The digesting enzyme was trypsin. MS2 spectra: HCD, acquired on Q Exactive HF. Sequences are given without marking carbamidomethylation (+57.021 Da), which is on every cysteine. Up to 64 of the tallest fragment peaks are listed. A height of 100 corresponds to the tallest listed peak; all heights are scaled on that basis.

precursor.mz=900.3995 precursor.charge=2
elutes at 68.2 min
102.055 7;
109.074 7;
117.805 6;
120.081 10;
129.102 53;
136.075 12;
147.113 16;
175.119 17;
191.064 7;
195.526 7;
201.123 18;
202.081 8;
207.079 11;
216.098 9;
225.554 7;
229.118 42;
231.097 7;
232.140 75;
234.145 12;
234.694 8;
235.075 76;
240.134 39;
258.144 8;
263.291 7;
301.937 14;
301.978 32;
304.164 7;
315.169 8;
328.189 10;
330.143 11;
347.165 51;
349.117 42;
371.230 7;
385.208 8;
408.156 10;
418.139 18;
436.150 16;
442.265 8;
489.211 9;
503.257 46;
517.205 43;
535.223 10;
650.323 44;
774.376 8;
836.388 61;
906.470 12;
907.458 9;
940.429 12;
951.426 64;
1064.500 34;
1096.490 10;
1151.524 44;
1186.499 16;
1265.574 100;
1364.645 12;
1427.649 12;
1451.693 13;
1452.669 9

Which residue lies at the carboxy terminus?
R, that is, arginine.

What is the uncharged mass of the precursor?
1798.784 Da, obtained as 2 × (m/z − 1.00728).

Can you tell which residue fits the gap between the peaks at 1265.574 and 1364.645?
The residue mass of valine (V) is 99.068, which matches the gap of 99.071.

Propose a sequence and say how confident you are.
M(ox)SNSVNSLDGEFGVDGR
Conf.: 99%

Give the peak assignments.
immonium E (102.055), immonium F (120.081), y(1) (175.119), int SL (201.123), int SN (202.081), a(2) (207.079), int LD (229.118), y(2) (232.140), b(2) (235.075), int FGV (304.164), int NSL (315.169), y(3)-17 (330.143), y(3) (347.165), b(3) (349.117), a(4) (408.156), b(4)-18 (418.139), b(4) (436.150), y(5) (503.257), b(5)-18 (517.205), b(5) (535.223), y(6) (650.323), y(8) (836.388), y(9) (951.426), y(10) (1064.500), y(11) (1151.524), y(12) (1265.574), y(13) (1364.645)

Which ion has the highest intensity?
m/z 1265.574 is labelled y(12), which refers to the last 12 residues (NSLDGEFGVDGR), charge 1+.

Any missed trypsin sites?
Zero missed sites.